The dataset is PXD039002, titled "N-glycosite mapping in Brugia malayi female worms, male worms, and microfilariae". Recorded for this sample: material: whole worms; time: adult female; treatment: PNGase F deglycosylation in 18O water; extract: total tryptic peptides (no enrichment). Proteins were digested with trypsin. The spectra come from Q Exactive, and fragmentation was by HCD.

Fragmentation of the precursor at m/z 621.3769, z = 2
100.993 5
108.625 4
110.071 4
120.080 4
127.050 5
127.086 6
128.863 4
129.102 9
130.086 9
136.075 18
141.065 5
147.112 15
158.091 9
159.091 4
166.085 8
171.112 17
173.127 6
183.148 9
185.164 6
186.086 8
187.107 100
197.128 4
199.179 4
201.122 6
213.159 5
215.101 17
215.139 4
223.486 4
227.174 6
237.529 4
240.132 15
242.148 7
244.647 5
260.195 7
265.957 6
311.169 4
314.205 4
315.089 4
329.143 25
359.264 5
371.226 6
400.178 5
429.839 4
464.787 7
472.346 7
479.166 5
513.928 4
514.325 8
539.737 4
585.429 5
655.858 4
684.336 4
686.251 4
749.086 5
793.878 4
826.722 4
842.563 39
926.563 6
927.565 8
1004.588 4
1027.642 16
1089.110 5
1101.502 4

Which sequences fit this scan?
DVNAGSIIIVIK
Reliability: confident, 99%
Could also be: none found

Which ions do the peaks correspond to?
129.102 [y1-H2O], 130.086 [y1-NH3], 147.112 [y1], 158.091 [internal-NA-CO], 173.127 [internal-SI-CO], 185.164 [internal-IV-CO], 186.086 [internal-NA], 187.107 [a2], 199.179 [internal-II-CO], 201.122 [internal-SI], 213.159 [internal-IV], 215.101 [b2], 227.174 [internal-II], 260.195 [y2], 314.205 [internal-SII], 329.143 [b3], 359.264 [y3], 371.226 [internal-GSII], 400.178 [b4], 472.346 [y4], 514.325 [y10++], 585.429 [y5], 842.563 [y8], 1027.642 [y10]

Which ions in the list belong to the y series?
y1, y2, y3, y4, y5, y8 and y10.